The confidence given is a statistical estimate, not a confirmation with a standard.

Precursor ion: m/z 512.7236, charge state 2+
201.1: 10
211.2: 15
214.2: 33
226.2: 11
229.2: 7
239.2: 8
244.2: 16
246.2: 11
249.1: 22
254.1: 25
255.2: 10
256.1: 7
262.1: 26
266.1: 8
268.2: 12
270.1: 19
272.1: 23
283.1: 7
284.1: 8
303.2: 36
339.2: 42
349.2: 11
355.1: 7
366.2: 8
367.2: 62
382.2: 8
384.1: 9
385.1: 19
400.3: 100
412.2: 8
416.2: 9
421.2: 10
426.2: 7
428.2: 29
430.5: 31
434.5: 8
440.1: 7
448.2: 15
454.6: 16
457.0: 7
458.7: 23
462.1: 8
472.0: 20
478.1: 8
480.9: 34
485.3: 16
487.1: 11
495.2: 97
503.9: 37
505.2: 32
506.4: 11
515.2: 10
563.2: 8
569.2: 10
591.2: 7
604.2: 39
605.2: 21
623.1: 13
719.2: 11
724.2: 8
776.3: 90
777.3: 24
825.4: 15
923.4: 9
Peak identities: 262.1 (y2) | 448.2 (y3) | 505.2 (y4) | 604.2 (y5) | 719.2 (y6) | 776.3 (y7) | 923.4 (y8) | 462.1 (y8²⁺) | 249.1 (b2) | 421.2 (b4) | 503.9 (p-H2O²⁺) | 777.3 (y7 M+1)
Leading candidate: TM[Oxidation]GDVGWDK (confidence 0.99)
Mods: oxidation on M2
Molecular formula: C43H65N11O16S
Intensity explained: 25%
From protein: Thioredoxin-like protein SkfH (skfH, O31430)
Order not fixed by the main ion series: D8-K9

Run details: Origin (species): Bacillus subtilis subsp. subtilis NCIB 3610 = ATCC 6051 = DSM 10. Conditions of this sample: strain: NCIB 3610; material: pellicle biofilm cells; time: 32 h. The peptides result from digestion with trypsin. MS/MS fragmentation: HCD. Expect fragment mass errors of up to 0.5 m/z.